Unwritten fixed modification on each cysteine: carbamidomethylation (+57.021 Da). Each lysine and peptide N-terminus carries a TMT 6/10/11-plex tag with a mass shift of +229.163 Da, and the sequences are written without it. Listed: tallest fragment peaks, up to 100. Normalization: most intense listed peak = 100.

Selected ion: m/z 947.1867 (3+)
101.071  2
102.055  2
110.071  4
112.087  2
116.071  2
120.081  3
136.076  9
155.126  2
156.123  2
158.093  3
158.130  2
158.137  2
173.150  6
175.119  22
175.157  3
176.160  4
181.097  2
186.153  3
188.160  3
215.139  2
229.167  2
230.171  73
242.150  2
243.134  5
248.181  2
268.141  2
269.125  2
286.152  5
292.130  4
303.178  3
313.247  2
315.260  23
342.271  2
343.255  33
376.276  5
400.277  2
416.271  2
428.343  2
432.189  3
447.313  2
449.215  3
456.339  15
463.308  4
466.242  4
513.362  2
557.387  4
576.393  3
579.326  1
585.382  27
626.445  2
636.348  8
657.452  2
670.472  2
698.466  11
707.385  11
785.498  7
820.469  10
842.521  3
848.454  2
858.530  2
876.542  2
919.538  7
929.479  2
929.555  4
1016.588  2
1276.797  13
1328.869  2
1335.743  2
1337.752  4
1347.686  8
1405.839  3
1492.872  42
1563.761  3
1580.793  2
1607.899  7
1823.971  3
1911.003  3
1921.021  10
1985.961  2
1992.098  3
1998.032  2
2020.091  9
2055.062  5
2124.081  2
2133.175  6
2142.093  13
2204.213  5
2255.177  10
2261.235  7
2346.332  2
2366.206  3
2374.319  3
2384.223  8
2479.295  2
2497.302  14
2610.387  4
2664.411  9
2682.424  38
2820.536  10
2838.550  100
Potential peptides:
- ILELSGSSSEDSEKVIAGLYQR 99%
Molecular formula: C118[13C]8H209N29[15N]2O42
Error: +0.1 ppm
Share of listed intensity explained: 66%
Bonds covered: 20 of 21
Source protein: DNA-dependent protein kinase catalytic subunit (PRKDC, P78527)
Location: 3359-3380
Taxon: Homo sapiens
Order not fixed by the main ion series: S9-E10
What each peak is:
175.119 → y1
303.178 → y2
466.242 → y3
579.326 → y4
636.348 → y5
707.385 → y6
820.469 → y7
919.538 → y8
1276.797 → y9
1405.839 → y10
1492.872 → y11
1607.899 → y12
1823.971 → y14
1911.003 → y15
1998.032 → y16
2055.062 → y17
2142.093 → y18
2255.177 → y19
2384.223 → y20
2497.302 → y21
343.255 → b1
456.339 → b2
585.382 → b3
698.466 → b4
785.498 → b5
842.521 → b6
929.555 → b7
1016.588 → b8
1347.686 → b11
1563.761 → b13
1921.021 → b14
2020.091 → b15
2133.175 → b16
2204.213 → b17
2261.235 → b18
2374.319 → b19
158.093 → y1-NH3
286.152 → y2-NH3
449.215 → y3-NH3
2124.081 → y18-H2O
2366.206 → y20-H2O
2479.295 → y21-H2O
315.260 → a1
428.343 → a2
557.387 → a3
670.472 → a4
1992.098 → a15
2346.332 → a19
215.139 → LE-CO internal
242.150 → IAG internal
243.134 → LE internal
292.130 → YQ internal
101.071 → imm. Q
102.055 → imm. E
112.087 → imm. R-NH3
136.076 → imm. Y
230.171 → tag ion

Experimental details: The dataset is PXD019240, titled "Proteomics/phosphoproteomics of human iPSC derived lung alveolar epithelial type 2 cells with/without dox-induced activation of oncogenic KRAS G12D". Organism: Homo sapiens. The sample: strain: iPSC line with NKX2-1 GFP and SFTPC tdTomato reporters; material: iPSC-derived alveolar epithelial type 2 cells; genotype: doxycycline-inducible KRAS G12D in AAVS1; extract: whole proteome; tmt mix: doxycycline vs vehicle. The digesting enzyme was trypsin. What were the spectra measured on? Q Exactive HF-X. Fragment m/z values are singly charged equivalents where a charge could be assigned, and as recorded otherwise.